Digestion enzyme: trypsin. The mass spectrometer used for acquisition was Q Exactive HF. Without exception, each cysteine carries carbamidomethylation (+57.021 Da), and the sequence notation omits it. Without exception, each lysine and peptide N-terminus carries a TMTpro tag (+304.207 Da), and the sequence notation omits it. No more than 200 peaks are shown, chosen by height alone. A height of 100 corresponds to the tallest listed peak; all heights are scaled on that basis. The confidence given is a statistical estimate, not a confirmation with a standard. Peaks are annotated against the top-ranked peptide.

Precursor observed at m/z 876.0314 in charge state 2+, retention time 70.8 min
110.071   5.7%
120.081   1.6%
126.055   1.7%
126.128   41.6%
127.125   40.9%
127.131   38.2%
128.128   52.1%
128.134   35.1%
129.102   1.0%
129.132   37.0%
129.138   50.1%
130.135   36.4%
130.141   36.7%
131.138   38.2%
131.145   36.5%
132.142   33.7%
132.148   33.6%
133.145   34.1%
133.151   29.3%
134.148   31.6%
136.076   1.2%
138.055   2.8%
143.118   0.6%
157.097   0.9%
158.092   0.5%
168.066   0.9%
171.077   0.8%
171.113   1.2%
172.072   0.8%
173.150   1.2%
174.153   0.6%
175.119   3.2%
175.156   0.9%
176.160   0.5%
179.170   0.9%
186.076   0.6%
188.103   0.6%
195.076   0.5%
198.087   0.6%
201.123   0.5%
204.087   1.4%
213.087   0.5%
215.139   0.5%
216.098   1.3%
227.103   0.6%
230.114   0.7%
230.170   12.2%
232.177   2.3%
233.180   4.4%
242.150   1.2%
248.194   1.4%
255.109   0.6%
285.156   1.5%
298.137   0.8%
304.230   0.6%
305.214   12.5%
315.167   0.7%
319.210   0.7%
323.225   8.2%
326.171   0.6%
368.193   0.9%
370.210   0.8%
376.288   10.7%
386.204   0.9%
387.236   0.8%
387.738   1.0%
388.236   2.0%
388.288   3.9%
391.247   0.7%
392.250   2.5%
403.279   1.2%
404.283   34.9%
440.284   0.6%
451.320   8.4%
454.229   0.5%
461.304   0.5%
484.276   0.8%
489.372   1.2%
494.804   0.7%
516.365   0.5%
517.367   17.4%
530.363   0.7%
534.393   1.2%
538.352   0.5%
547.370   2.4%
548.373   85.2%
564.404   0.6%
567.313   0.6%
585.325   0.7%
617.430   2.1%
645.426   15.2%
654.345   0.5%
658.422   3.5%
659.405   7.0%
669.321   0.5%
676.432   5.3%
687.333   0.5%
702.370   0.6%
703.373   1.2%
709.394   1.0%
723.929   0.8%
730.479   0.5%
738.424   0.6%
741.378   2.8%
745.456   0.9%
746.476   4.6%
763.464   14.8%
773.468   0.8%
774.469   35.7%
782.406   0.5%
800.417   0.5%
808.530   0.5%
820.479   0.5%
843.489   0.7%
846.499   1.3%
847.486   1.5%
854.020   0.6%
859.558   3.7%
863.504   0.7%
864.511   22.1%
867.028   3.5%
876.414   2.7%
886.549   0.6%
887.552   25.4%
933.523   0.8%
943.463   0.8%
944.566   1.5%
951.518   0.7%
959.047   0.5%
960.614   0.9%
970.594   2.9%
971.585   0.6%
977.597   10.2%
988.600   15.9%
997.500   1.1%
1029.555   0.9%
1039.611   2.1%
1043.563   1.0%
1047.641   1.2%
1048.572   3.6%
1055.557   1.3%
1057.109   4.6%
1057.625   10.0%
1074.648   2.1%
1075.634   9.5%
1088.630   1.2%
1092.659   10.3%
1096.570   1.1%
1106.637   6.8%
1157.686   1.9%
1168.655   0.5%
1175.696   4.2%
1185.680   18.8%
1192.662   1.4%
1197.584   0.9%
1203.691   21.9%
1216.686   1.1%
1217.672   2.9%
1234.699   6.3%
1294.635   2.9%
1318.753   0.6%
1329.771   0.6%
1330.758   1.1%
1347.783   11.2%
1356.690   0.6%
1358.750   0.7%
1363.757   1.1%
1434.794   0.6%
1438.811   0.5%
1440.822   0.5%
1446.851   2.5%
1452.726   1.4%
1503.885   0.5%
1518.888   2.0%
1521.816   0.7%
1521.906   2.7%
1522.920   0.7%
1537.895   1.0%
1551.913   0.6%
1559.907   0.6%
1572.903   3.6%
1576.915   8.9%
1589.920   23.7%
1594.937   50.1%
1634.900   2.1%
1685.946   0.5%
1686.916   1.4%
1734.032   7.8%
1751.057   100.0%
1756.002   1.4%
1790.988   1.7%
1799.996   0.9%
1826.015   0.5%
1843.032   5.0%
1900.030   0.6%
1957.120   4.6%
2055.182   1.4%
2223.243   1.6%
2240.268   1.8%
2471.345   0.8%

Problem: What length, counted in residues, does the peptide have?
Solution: It contains 10 residues.

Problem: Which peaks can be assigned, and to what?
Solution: 451.320 [y1+], 548.373 [y2+], 676.432 [y3+], 763.464 [y4+], 864.511 [y5+], 977.597 [y6+], 1106.637 [y7+], 1234.699 [y8+], 1347.783 [y9+], 404.283 [b1+], 517.367 [b2+], 645.426 [b3+], 774.469 [b4+], 887.552 [b5+], 988.600 [b6+], 1075.634 [b7+], 1203.691 [b8+], 530.363 [y2-H2O+], 658.422 [y3-H2O+], 659.405 [y3-NH3+], 745.456 [y4-H2O+], 846.499 [y5-H2O+], 847.486 [y5-NH3+], 1088.630 [y7-H2O+], 1216.686 [y8-H2O+], 1217.672 [y8-NH3+], 1329.771 [y9-H2O+], 1330.758 [y9-NH3+], 970.594 [b6-H2O+], 1057.625 [b7-H2O+], 1185.680 [b8-H2O+], 376.288 [a1+], 489.372 [a2+], 617.430 [a3+], 746.476 [a4+], 859.558 [a5+], 1047.641 [a7+], 1175.696 [a8+], 867.028 [p-H2O++], 1751.057 [p+], 188.103 [int SQ-CO], 198.087 [int SQ-H2O], 215.139 [int IT], 216.098 [int SQ], 242.150 [int LQ], 484.276 [int LQEI], 305.214 [tag ion], 126.128 [reporter], 127.125 [reporter], 127.131 [reporter], 128.128 [reporter], 128.134 [reporter], 129.132 [reporter], 129.138 [reporter], 130.135 [reporter], 130.141 [reporter], 131.138 [reporter], 131.145 [reporter], 132.142 [reporter], 132.148 [reporter], 133.145 [reporter], 133.151 [reporter], 134.148 [reporter]

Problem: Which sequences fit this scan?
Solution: {"VLQEITSQPK": 0.99}